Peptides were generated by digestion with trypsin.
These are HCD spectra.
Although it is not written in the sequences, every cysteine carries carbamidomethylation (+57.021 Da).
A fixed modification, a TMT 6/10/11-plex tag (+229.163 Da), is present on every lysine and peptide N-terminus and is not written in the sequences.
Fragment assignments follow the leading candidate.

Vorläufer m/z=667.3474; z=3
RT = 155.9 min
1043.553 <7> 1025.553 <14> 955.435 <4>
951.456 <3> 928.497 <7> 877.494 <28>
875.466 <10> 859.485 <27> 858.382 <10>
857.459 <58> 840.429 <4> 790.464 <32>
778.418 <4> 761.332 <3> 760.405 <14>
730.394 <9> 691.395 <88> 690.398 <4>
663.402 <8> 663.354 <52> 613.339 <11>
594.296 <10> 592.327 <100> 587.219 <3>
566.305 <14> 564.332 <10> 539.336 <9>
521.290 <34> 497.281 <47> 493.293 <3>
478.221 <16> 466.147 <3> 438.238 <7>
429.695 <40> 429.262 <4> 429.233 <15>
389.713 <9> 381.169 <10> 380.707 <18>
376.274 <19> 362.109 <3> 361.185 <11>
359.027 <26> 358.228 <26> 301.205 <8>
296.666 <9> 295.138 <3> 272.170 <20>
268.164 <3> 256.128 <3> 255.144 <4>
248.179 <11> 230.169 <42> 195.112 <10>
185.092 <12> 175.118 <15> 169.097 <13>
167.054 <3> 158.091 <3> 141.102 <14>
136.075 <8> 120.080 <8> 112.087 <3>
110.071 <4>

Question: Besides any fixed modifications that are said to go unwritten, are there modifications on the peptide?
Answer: Yes, record phosphorylation on S12.

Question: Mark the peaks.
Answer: y1 (175.118), y2 (272.170), y4 (497.281), y6 (761.332), y6++ (381.169), y7 (858.382), y7++ (429.695), y8 (955.435), y8++ (478.221), b1 (358.228), b2 (521.290), b3 (592.327), b4 (691.395), b5 (790.464), b6 (877.494), y1-NH3 (158.091), y2-NH3 (255.144), y5-H3PO4 (566.305), y6-H3PO4 (663.354), y7-H3PO4 (760.405), y7-H3PO4++ (380.707), y8-H3PO4 (857.459), y8-H3PO4++ (429.233), y9-H3PO4 (928.497), y10-H3PO4 (1025.553), b6-H2O (859.485), a2 (493.293), a3 (564.332), a4 (663.402), int(PA-CO) (141.102), int(PA) (169.097), int(SP) (185.092), int(PP) (195.112), int(SPA) (256.128), int(PPS[Phospho]) (362.109), int(PPS[Phospho]PQ) (587.219), imm. R-NH3 (112.087), imm. Y (136.075), intact tag (230.169)

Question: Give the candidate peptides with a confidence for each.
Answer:
1. QYAVVSPAPPPS[Phospho]PQPR	99%

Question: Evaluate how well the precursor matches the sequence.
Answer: Calc. m/z 667.3450, error +3.6 ppm.

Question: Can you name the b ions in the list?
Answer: b1, b2, b3, b4, b5 and b6.

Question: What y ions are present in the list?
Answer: y1, y2, y4, y6, y7 and y8.

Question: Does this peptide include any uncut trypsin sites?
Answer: No missed cleavages.